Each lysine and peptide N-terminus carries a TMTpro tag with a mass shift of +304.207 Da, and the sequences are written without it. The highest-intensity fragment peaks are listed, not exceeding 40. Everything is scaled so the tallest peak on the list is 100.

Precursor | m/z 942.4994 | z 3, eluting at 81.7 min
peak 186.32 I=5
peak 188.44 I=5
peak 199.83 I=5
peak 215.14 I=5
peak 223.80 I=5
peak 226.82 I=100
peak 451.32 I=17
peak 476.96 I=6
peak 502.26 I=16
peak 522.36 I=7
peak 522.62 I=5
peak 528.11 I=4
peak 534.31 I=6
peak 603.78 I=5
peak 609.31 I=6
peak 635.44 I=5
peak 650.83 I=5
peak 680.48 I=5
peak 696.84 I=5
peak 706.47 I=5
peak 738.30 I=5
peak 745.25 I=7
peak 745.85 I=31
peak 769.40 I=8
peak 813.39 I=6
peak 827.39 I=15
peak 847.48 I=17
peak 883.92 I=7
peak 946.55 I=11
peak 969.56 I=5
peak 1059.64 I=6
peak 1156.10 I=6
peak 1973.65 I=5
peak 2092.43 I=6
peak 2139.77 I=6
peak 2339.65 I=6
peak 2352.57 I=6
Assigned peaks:
y1: 451.32
y5: 847.48
y6: 946.55
y7: 1059.64
b4: 769.40
b6++: 502.26
b8++: 609.31
b11++: 745.85
b12++: 827.39
b13++: 883.92
b9-H2O++: 650.83
Top candidate: AEYTPHVDTGDYIIVLN[Ammonia-loss]ADK [35%]
Measured neutral mass: 2824.476 Da

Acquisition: Protease for the digest: trypsin. The spectra were recorded on Orbitrap Fusion Lumos.